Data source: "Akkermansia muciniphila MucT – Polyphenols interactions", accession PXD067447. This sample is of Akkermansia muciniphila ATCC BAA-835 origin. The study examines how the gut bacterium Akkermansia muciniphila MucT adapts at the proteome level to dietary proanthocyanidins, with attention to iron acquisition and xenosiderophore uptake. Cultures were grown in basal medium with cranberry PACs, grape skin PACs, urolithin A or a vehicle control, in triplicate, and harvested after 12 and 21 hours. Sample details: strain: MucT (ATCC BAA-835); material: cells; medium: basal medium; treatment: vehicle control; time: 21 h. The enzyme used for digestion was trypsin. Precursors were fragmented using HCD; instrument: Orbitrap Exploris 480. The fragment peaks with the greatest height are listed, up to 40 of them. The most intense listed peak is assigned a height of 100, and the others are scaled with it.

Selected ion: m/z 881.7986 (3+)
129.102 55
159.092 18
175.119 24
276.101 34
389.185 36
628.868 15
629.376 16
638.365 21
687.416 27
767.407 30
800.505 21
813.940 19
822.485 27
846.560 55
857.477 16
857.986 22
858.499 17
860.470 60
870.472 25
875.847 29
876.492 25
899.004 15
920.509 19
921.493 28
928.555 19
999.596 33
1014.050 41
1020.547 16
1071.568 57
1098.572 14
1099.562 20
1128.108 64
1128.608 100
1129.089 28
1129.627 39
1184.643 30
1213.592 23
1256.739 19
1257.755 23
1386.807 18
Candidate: M(+15.99)QIIDGKQVASQVLEEVERDIAR
Assignment confidence: 90%
Could also be: none close
Chemical formula: C111H191N33O39S; Monoisotopic mass: 2642.3698 Da; Matched intensity: 40%; Bonds covered: 6 of 22; From protein: Bifunctional protein FolD (folD, B2UM17); Precursor neutral mass: 2642.374 Da; Order not fixed by the main ion series: M1-Q2, G6-K7, Q8-A22
Fragment annotation:
175.119  y1
921.493  y16^2+
1014.050  y18^2+
1071.568  y19^2+
1128.108  y20^2+
1184.643  y21^2+
276.101  b2
389.185  b3
860.470  p-64^3+
1128.608  y20^2+ isotope